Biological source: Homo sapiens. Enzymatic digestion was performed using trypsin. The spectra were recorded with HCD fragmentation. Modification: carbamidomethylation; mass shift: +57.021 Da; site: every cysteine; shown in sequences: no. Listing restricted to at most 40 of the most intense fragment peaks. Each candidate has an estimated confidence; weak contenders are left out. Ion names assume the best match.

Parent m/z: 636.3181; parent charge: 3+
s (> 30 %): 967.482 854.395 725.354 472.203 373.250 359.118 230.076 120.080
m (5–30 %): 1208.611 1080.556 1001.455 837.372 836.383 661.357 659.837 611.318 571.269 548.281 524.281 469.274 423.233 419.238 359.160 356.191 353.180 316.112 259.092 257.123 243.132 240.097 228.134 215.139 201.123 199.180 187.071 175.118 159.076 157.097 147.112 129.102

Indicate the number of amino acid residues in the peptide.
Its length is 16 residues.

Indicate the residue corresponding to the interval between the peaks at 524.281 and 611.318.
The gap is 87.037, which matches serine (S), residue mass 87.032.

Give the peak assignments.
{"imm(F)": 120.080, "y1": 175.118, "EI-CO internal": 215.139, "VQ internal": 228.134, "b2": 230.076, "EI internal": 243.132, "QQ internal": 257.123, "EE internal": 259.092, "VQQ internal": 356.191, "b3": 359.118, "y3": 423.233, "IVQQ internal": 469.274, "b4": 472.203, "y4": 524.281, "b5": 571.269, "y5": 611.318, "y11-H2O²⁺": 659.837, "y6": 725.354, "y7-H2O": 836.383, "y7-NH3": 837.372, "y7": 854.395, "y8": 967.482, "y9": 1080.556, "y10": 1208.611}

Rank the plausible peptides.
[Carbamyl]-GEEIVQQLIENSTTFR 99%

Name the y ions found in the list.
y1, y3, y4, y5, y6, y7, y8, y9 and y10.

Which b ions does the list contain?
b2, b3, b4 and b5.

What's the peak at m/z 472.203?
The ion observed at m/z 472.203 is b4. It represents the first 4 residues (GEEI), charge 1+.